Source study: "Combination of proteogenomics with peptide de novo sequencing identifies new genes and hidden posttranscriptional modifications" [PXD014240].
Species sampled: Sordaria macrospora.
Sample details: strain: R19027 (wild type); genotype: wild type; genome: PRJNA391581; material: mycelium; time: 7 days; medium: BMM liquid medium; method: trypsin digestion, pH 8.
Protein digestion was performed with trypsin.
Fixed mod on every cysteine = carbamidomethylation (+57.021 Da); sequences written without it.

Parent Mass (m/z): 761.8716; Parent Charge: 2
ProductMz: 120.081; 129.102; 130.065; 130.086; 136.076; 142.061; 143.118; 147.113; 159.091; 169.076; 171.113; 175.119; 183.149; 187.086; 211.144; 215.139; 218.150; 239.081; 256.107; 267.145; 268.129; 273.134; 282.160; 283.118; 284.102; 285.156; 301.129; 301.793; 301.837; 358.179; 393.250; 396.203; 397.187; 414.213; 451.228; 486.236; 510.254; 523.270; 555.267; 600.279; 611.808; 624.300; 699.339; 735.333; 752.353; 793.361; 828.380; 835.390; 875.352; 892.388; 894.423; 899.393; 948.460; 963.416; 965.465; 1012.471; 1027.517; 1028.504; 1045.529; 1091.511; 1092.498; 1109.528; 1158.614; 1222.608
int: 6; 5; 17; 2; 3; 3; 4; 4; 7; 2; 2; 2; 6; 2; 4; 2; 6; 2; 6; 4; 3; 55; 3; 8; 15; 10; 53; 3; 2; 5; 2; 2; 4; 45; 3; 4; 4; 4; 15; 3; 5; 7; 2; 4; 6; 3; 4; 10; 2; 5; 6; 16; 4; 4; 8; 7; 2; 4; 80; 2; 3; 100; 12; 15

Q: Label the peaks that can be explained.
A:
1109.528,y9
1045.529,y9-CH4SO
273.134,a2
301.129,b2
414.213,b3
899.393,y7
555.267,y9(2+)
1222.608,y10
284.102,b2-NH3
1158.614,y10-CH4SO
835.390,y7-CH4SO
283.118,b2-H2O
624.300,y5
159.091,immonium W
1012.471,y8
183.149,LP-CO internal
218.150,y2
752.353,y6
611.808,y10(2+)
129.102,y1-H2O
358.179,PIM(ox) internal
397.187,b3-NH3
211.144,LP internal
735.333,y6-NH3
147.113,y1
523.270,y9-CH4SO(2+)
510.254,y4
486.236,PIM(ox)Q internal
136.076,immonium Y
1092.498,y9-NH3
600.279,PIM(ox)QN internal
1091.511,y9-H2O
396.203,b3-H2O
130.086,y1-NH3

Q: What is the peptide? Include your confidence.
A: NWLPIM(ox)QNYEAK (very strong, 99%)

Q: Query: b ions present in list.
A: b2 and b3.